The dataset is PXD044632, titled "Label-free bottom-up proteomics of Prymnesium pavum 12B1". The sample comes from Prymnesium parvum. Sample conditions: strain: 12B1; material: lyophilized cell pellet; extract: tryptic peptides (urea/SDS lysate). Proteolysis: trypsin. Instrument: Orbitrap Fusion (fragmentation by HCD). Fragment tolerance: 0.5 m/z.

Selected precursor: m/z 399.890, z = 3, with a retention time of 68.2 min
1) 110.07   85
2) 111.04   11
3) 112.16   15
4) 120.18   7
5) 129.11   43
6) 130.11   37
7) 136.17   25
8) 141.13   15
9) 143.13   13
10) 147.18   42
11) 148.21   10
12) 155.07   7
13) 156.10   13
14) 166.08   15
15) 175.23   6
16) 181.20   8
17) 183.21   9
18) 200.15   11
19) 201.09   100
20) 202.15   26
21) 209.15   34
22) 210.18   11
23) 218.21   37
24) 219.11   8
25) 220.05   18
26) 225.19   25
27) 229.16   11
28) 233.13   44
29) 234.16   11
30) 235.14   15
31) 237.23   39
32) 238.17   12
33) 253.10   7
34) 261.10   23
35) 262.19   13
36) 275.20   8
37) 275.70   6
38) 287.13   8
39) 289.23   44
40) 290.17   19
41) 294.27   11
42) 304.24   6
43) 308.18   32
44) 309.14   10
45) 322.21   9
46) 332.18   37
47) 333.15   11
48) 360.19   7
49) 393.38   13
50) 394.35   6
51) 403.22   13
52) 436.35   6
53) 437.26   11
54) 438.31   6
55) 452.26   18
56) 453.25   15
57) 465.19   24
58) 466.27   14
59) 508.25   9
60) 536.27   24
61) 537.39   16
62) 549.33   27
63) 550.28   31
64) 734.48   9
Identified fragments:
110.07: Imm-H
129.11: y1-H2O
136.17: Imm-Y
147.18: y1
200.15: y2-H2O
201.09: a2
218.21: y2
229.16: b2
233.13: b4++
275.20: y5++
289.23: y3
332.18: y6++
437.26: a4
452.26: y4
465.19: b4
536.27: b5
549.33: y5
Sequence: DLVHAIPYAAK, probability 0.99
Molecular formula: C56H88N14O15
Calculated mass: 1196.6554 Da
Bonds covered: 8 of 10
Neutral mass: 1196.648 Da
Order not shown by the fragments: D1-L2, V3-H4